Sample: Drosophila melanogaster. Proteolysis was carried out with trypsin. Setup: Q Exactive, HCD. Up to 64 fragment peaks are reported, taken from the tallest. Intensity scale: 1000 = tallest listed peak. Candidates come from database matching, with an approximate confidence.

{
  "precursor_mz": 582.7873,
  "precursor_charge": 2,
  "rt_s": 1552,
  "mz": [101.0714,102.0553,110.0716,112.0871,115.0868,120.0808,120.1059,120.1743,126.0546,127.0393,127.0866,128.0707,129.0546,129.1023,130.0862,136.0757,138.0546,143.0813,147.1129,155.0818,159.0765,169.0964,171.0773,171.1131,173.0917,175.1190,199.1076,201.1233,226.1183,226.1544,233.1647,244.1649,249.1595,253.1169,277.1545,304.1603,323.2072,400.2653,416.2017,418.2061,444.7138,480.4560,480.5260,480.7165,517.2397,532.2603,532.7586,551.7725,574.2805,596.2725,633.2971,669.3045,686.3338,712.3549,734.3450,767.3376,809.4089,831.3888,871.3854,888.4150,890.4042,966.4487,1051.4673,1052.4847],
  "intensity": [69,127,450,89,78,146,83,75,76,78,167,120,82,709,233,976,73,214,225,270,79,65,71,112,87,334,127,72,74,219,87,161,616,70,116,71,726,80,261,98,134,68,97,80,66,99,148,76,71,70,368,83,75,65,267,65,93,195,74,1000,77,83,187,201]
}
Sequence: IYGPTSQNER (near certain, 99%)
Modifications: none; Elemental formula: C49H77N15O18; Error: +2.5 ppm; Cleavages seen: 8 of 9; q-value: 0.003; From protein: General transcription and DNA repair factor IIH helicase/translocase subunit XPB (hay, Q02870); Order taken from the database: S6-Q7
Peak assignments:
imm Q	101.0714
imm E	102.0553
imm R-17	112.0871
int(GP-28)	127.0866
imm Y	136.0757
int(GP)	155.0818
int(PT-28)	171.1131
y1	175.1190
int(PT)	199.1076
a2	249.1595
b2	277.1545
y2	304.1603
y7^2+	416.2017
y3	418.2061
y8^2+	444.7138
y9-18^2+	517.2397
prec-17^2+	574.2805
y5	633.2971
y6	734.3450
y7	831.3888
y8-17	871.3854
y8	888.4150
y9	1051.4673